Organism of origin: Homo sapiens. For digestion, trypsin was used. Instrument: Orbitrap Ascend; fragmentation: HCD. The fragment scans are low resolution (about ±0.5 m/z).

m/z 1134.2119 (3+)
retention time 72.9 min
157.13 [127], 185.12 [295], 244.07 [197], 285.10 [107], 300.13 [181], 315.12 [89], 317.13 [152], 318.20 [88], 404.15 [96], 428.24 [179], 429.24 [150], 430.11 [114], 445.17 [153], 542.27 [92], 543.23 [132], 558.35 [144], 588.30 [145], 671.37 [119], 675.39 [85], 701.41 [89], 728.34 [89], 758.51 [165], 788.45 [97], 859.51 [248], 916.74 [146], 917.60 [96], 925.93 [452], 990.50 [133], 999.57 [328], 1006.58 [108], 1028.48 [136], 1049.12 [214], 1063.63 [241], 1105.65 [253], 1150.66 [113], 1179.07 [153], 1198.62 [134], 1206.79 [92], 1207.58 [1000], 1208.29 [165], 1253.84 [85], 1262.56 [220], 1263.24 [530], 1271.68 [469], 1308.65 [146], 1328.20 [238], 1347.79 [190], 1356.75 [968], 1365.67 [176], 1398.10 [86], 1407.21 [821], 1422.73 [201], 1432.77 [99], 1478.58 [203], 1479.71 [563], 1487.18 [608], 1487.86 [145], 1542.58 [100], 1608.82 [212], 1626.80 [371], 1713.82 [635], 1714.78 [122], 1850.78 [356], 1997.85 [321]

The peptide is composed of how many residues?
32 residues.

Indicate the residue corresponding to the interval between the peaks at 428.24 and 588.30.
Gap of 160.06 observed, consistent with residue mass 160.03 for cysteine (C) with carbamidomethylation.

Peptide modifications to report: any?
Yes; carbamidomethylation on C5 and a heavy SILAC label on R32.

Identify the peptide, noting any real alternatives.
1. LADQC[+57.0215]TGLQGFLVFHSFGGGTGSGFTSLLMER[+10.0083] [0.99]

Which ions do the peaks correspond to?
mz,ion
157.13,a2
185.12,y1 or b2
300.13,b3
428.24,b4
445.17,y3
558.35,y4
588.30,b5
671.37,y5
728.34,b7-H2O
758.51,y6
859.51,y7
925.93,y18++
999.57,y19++
1006.58,y8
1049.12,y20++
1063.63,y9
1105.65,y21++
1150.66,y10
1179.07,y22++
1207.58,y11
1262.56,b25-H2O++ or y24-H2O++
1271.68,y24++ or b25++
1308.65,y12
1328.20,y25++
1347.79,y26-H2O++ or y13-H2O
1356.75,y26++
1365.67,y13
1407.21,y27++
1422.73,y14
1479.71,y15
1487.18,y28++
1608.82,y30++ or b31++
1626.80,y16
1713.82,y17
1714.78,y17 isotope
1850.78,y18
1997.85,y19